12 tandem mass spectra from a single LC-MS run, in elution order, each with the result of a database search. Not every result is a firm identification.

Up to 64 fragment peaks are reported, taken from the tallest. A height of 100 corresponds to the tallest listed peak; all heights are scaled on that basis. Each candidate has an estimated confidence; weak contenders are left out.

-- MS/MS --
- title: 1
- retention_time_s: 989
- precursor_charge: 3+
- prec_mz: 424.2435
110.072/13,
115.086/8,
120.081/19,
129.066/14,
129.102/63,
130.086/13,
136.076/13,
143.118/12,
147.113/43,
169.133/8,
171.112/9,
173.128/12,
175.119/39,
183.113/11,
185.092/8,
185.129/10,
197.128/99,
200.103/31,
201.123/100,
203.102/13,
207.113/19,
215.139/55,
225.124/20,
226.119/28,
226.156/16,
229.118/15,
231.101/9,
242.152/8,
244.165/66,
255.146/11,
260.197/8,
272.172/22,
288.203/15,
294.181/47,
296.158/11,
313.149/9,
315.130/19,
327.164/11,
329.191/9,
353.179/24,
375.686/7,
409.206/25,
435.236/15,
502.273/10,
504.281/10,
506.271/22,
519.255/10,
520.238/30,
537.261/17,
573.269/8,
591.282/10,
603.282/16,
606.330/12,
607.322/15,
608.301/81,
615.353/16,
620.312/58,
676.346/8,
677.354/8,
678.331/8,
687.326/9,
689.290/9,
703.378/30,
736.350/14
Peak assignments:
| m/z | ion |
|---|---|
| 120.081 | immonium F |
| 129.102 | y1-H2O |
| 130.086 | y1-NH3 |
| 147.113 | y1 |
| 226.156 | y2-H2O |
| 244.165 | y2 |
| 506.271 | y9-H2O²⁺ |
| 606.330 | y5 |
| 703.378 | y6 |
Leading candidate: IKPQTPNTFPK 90%

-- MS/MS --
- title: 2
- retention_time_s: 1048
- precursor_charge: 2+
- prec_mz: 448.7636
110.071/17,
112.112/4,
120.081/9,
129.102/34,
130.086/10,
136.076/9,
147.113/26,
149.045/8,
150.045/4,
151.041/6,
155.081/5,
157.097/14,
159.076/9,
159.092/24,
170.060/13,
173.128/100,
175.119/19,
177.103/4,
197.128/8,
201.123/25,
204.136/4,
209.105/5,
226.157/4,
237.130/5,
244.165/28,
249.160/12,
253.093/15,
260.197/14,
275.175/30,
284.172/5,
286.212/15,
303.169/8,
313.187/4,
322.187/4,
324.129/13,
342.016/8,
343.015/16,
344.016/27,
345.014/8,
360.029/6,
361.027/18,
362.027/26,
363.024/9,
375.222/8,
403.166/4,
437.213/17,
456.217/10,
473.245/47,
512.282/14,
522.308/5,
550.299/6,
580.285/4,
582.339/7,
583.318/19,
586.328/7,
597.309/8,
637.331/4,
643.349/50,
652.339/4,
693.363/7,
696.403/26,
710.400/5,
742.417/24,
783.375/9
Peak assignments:
| m/z | ion |
|---|---|
| 110.071 | immonium H |
| 129.102 | y1-H2O |
| 130.086 | y1-NH3 |
| 147.113 | y1 |
| 173.128 | a2 |
| 201.123 | b2 |
| 260.197 | y2 |
| 286.212 | a3 |
| 322.187 | internal-LAH |
| 324.129 | internal-AHD |
| 375.222 | y3 |
| 437.213 | internal-LAHD |
| 512.282 | y4 |
| 522.308 | b5 |
| 583.318 | y5 |
| 637.331 | b6 |
| 696.403 | y6 |
Leading candidate: SLLAHDLK 99%

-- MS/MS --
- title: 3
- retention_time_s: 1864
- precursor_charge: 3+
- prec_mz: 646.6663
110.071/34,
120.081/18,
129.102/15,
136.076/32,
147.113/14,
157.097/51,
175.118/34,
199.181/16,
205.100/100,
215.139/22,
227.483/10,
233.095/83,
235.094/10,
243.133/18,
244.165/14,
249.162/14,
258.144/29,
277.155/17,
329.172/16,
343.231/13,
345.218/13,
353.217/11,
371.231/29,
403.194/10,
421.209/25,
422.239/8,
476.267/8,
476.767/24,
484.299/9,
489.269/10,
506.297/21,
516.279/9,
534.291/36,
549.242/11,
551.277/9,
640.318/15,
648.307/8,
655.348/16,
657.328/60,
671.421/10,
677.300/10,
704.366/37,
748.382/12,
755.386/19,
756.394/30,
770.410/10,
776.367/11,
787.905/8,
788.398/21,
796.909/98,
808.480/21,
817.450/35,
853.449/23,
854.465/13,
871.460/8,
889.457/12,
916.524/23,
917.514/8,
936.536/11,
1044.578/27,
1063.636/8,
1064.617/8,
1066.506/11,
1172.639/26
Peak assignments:
| m/z | ion |
|---|---|
| 110.071 | immonium H |
| 175.118 | y1 |
| 205.100 | a2 |
| 233.095 | b2 |
| 549.242 | internal-PGEHQ |
| 655.348 | y11²⁺ |
| 677.300 | internal-PGEHQQ |
| 704.366 | y6 |
| 748.382 | y13²⁺ |
| 787.905 | y14-H2O²⁺ |
| 788.398 | y14-NH3²⁺ |
| 796.909 | y14²⁺ |
| 817.450 | y7 |
| 853.449 | y15²⁺ |
| 916.524 | y8 |
| 1044.578 | y9 |
| 1172.639 | y10 |
Leading candidate: TMLPGEHQQVLSNLQSR 99%

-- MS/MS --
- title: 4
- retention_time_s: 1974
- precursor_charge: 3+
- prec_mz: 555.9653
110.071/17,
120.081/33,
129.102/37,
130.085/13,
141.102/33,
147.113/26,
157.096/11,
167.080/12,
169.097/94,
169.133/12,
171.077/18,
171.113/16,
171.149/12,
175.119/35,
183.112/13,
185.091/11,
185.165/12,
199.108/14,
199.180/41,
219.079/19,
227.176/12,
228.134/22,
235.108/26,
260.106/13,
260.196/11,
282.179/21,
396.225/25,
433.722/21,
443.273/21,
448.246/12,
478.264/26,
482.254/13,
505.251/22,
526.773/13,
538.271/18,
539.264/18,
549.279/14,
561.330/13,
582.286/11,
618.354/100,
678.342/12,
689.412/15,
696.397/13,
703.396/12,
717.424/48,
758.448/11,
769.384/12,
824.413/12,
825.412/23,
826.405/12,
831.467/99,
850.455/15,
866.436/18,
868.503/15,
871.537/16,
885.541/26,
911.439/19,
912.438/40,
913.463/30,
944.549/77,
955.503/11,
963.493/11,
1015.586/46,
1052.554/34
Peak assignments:
| m/z | ion |
|---|---|
| 110.071 | immonium H |
| 129.102 | y1-H2O |
| 130.085 | y1-NH3 |
| 147.113 | y1 |
| 199.180 | a2 |
| 227.176 | b2 |
| 260.196 | y2 |
| 478.264 | y8²⁺ |
| 526.773 | y9²⁺ |
| 582.286 | y10-NH3²⁺ |
| 696.397 | y6 |
| 824.413 | b7-H2O |
| 825.412 | b7-NH3 |
| 955.503 | y8 |
| 1052.554 | y9 |
Leading candidate: LLQMQPMQHGEIIK 90%

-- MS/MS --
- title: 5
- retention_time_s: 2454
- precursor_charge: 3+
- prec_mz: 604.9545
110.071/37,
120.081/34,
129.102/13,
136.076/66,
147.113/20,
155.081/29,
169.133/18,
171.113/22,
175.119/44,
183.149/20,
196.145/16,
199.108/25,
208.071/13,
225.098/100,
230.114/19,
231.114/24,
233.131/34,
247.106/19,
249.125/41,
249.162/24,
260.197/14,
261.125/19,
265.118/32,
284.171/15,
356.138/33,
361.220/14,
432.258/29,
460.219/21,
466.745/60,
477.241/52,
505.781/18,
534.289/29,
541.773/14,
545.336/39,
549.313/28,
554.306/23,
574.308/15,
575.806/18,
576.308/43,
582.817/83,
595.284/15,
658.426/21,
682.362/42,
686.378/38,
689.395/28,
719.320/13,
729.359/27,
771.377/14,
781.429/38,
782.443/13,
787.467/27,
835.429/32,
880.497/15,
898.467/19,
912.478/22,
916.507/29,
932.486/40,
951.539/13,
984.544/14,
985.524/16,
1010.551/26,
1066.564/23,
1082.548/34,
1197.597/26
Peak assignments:
| m/z | ion |
|---|---|
| 110.071 | immonium H |
| 136.076 | immonium Y |
| 175.119 | y1 |
| 225.098 | b2 |
| 356.138 | b3 |
| 682.362 | y5 |
| 729.359 | y12²⁺ |
| 781.429 | y6 |
| 880.497 | y7 |
| 951.539 | y8 |
| 1066.564 | y9 |
| 1197.597 | y10 |
Leading candidate: SHMPYMDAVVHEIQR 99%

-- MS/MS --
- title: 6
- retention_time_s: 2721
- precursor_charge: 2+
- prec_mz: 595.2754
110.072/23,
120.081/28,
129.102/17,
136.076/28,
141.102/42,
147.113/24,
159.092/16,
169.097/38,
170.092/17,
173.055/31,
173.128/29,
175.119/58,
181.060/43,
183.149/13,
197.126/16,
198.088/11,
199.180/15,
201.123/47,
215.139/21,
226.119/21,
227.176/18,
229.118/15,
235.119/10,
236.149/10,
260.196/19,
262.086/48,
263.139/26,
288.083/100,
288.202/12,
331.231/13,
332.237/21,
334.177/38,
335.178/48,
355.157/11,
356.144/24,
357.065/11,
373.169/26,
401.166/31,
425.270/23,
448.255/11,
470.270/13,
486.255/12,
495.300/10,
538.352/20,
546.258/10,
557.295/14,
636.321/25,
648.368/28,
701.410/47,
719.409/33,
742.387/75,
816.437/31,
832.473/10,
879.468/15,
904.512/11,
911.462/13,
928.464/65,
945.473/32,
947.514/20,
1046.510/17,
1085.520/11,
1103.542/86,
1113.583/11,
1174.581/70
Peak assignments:
| m/z | ion |
|---|---|
| 120.081 | immonium F |
| 136.076 | immonium Y |
| 159.092 | immonium W |
| 175.119 | y1 |
| 198.088 | b2-CH4SO |
| 262.086 | b2 |
| 742.387 | y6 |
| 928.464 | y7 |
Leading candidate: NM[+15.9949]WFGLYSR 90%
Probably co-isolated: GDDLLPAGTEDYIHIR, charge 3, m/z 595.63; its peaks: b2 173.055, b3 288.083, y2 288.202, b4 401.166, y5 701.410, y6 816.437, y7 945.473, y9 1103.542, y10 1174.581

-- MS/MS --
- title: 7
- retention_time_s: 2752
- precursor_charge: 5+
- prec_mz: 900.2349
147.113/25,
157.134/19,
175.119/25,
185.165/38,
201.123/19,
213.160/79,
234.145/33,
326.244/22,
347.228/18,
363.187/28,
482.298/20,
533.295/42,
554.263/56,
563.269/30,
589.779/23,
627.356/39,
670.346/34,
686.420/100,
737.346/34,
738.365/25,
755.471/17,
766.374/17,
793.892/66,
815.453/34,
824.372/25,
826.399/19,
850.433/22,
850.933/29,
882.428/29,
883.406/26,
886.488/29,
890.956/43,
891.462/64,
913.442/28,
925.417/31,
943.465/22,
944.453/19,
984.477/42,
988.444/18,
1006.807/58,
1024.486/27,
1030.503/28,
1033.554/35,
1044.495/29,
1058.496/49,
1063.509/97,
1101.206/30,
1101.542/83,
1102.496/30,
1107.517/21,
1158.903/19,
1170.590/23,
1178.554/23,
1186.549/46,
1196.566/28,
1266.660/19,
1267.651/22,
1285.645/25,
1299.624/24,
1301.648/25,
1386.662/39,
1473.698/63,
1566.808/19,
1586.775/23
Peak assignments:
| m/z | ion |
|---|---|
| 157.134 | a2 |
| 175.119 | y1 |
| 554.263 | b10-H2O²⁺ |
| 563.269 | b10²⁺ |
| 589.779 | b11-H2O²⁺ |
| 627.356 | y5 |
| 824.372 | b7 |
| 826.399 | b16²⁺ |
| 883.406 | b17-NH3²⁺ |
| 925.417 | b8 |
| 1006.807 | y25³⁺ |
| 1024.486 | b9 |
| 1030.503 | y8 |
| 1044.495 | y26³⁺ |
| 1063.509 | y27³⁺ |
| 1101.206 | y28³⁺ |
| 1101.542 | y9 |
| 1107.517 | b10-H2O |
| 1178.554 | b11-H2O |
| 1196.566 | b11 |
| 1301.648 | y11 |
Leading candidate: ALC[+57.0215]NHEVTVTAIGIGDMFHEKHESENLYSIAC[+57.0215]DKPQQVR 90%

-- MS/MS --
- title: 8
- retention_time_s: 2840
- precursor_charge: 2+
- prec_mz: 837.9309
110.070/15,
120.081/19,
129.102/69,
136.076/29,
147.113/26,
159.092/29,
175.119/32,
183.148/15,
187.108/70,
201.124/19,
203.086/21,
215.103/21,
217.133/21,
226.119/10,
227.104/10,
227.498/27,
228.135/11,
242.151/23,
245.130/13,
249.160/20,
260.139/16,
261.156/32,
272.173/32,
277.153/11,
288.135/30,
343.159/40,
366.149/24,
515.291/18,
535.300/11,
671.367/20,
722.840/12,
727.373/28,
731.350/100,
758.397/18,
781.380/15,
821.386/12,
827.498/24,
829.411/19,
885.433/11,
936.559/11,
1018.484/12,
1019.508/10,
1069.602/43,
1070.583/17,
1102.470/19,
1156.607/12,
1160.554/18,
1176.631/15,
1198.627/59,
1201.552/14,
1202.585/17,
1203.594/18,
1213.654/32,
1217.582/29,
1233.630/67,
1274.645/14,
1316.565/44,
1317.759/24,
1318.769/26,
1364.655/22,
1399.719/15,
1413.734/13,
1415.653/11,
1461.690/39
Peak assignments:
| m/z | ion |
|---|---|
| 120.081 | immonium F |
| 136.076 | immonium Y |
| 175.119 | y1 |
| 187.108 | a2 |
| 215.103 | b2 |
| 343.159 | b3 |
| 515.291 | y5 |
| 727.373 | y7 |
| 829.411 | p-NH3²⁺ |
| 1160.554 | b10 |
| 1233.630 | y11 |
Leading candidate: DVQVPYFVPDTPAAR 90%

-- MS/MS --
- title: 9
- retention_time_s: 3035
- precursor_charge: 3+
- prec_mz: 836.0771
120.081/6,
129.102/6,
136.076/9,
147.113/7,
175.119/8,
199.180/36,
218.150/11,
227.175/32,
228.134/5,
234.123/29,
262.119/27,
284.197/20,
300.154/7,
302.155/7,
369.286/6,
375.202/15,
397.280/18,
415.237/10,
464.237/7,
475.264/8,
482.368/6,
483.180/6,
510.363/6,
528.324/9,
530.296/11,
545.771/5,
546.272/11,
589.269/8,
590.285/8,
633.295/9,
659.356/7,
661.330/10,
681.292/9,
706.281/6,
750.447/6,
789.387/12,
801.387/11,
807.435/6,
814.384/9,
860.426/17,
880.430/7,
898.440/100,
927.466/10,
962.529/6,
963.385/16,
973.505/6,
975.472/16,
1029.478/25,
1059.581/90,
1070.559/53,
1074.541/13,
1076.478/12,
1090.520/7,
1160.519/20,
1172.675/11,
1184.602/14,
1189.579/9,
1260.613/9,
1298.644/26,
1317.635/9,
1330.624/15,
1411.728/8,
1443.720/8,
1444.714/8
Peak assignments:
| m/z | ion |
|---|---|
| 136.076 | immonium Y |
| 175.119 | y1 |
| 464.237 | b8²⁺ |
| 545.771 | b9²⁺ |
| 546.272 | y4 |
| 589.269 | b5 |
| 659.356 | b11²⁺ |
| 706.281 | y5 |
| 814.384 | b7 |
| 927.466 | b8 |
| 963.385 | y7 |
| 1076.478 | y8 |
| 1090.520 | b9 |
| 1189.579 | b10 |
| 1317.635 | y10 |
Leading candidate: GYRPDPQIYVKLIQEC[+57.0215]ENQR 90%
Probably co-isolated: NFINNPLAQADWAAK, charge 2, m/z 836.93; its peaks: y1 147.113, y2 218.150, b2 262.119, b3 375.202, y4 475.264, y6 661.330, y7 789.387, y8 860.426, y9 973.505, y10 1070.559, y11 1184.602, y12 1298.644, y13 1411.728

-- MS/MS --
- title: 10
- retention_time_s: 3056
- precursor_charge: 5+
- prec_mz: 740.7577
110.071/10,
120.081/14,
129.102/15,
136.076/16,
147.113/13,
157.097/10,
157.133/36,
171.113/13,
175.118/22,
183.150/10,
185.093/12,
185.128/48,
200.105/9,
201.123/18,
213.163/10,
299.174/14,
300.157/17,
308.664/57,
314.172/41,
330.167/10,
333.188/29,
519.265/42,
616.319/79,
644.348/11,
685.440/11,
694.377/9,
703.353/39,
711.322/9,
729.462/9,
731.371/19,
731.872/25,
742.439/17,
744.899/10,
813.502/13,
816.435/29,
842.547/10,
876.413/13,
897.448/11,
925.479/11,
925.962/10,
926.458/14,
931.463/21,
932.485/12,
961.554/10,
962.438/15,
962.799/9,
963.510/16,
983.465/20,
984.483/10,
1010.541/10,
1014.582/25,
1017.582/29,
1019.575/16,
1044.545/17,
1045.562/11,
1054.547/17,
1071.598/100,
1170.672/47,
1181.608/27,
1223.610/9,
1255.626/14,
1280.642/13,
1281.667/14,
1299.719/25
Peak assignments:
| m/z | ion |
|---|---|
| 110.071 | immonium H |
| 120.081 | immonium F |
| 136.076 | immonium Y |
| 175.118 | y1 |
| 308.664 | y5²⁺ |
| 333.188 | y3 |
| 519.265 | y4 |
| 616.319 | y5 |
| 703.353 | y6 |
| 816.435 | y7 |
| 876.413 | b15²⁺ |
| 925.962 | b16²⁺ |
| 926.458 | b16²⁺ iso1 |
| 931.463 | y8 |
| 983.465 | b17²⁺ |
| 1044.545 | y9 |
| 1255.626 | b11 |
Leading candidate: VPLHAFQANNYPHDFVDC[+57.0215]STVDKLDLSPWASR 90%

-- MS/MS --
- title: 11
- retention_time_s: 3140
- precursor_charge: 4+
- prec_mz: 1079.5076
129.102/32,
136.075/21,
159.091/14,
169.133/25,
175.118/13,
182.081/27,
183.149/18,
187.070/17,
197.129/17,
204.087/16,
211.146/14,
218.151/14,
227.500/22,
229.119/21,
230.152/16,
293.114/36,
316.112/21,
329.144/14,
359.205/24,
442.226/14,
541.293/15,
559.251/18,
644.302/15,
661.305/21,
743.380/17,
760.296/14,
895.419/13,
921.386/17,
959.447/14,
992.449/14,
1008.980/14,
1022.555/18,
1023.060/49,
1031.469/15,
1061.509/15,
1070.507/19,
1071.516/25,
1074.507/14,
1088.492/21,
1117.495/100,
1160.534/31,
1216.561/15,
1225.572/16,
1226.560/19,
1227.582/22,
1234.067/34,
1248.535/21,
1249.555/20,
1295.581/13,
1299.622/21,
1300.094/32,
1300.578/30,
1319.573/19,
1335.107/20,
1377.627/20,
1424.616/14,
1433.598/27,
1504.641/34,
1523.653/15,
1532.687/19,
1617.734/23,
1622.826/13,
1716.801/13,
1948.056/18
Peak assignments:
| m/z | ion |
|---|---|
| 129.102 | y1-H2O |
| 159.091 | immonium W |
| 197.129 | b2-H2O |
| 218.151 | y2 |
| 895.419 | y18²⁺ |
| 959.447 | y19²⁺ |
| 1008.980 | y20²⁺ |
| 1160.534 | y23²⁺ |
| 1234.067 | y24²⁺ |
| 1335.107 | y26²⁺ |
Leading candidate: ITKPVVC[+57.0215]WC[+57.0215]IGTC[+57.0215]AAMFSSEVQFGHAGAC[+57.0215]ANQASETAVAK 60%
Probably co-isolated: DVGGIVLANAC[+57.0215]GPC[+57.0215]IGQWDR, charge 2, m/z 1079.51; its peaks: y1 175.118, b4 329.144, y5 661.305, y8 1031.469, y9 1088.492, y12 1433.598, y13 1504.641, y14 1617.734, y15 1716.801

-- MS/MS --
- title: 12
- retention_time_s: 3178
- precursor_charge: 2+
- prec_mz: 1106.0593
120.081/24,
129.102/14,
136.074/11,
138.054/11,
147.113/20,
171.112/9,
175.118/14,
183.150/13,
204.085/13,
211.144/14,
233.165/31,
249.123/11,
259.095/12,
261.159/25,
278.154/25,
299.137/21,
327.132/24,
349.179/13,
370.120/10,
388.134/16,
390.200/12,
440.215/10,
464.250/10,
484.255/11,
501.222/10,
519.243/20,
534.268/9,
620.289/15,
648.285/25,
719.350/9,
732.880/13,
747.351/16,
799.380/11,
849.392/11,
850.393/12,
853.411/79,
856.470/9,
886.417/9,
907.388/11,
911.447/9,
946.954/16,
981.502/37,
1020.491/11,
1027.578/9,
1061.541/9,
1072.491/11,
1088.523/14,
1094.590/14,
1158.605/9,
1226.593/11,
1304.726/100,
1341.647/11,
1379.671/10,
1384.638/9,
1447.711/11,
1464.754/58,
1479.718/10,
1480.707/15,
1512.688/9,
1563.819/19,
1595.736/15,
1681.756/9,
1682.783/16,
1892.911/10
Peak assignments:
| m/z | ion |
|---|---|
| 120.081 | immonium F |
| 129.102 | y1-H2O |
| 136.074 | immonium Y |
| 147.113 | y1 |
| 183.150 | internal-PL-CO |
| 211.144 | internal-PL |
| 233.165 | a2 |
| 261.159 | b2 |
| 278.154 | y2 |
| 370.120 | internal-EEE-H2O |
| 388.134 | internal-EEE |
| 390.200 | b3 |
| 464.250 | y4 |
| 484.255 | internal-C[+57.0215]PLL |
| 519.243 | b4 |
| 620.289 | a5 |
| 648.285 | b5 |
| 732.880 | y12²⁺ |
| 747.351 | b6 |
| 853.411 | y7 |
| 907.388 | b7 |
| 911.447 | y15²⁺ |
| 981.502 | y8 |
| 1094.590 | y9 |
| 1304.726 | y11 |
| 1447.711 | y12-NH3 |
| 1464.754 | y12 |
| 1563.819 | y13 |
Leading candidate: FLEEEVC[+57.0215]PLLKPYESVMK 99%

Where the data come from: The sample originates from Bos taurus. The sample: strain: Holstein; material: rumen epithelium. The digestion used trypsin. The measurements used Q Exactive HF as the mass spectrometer and HCD for fragmentation.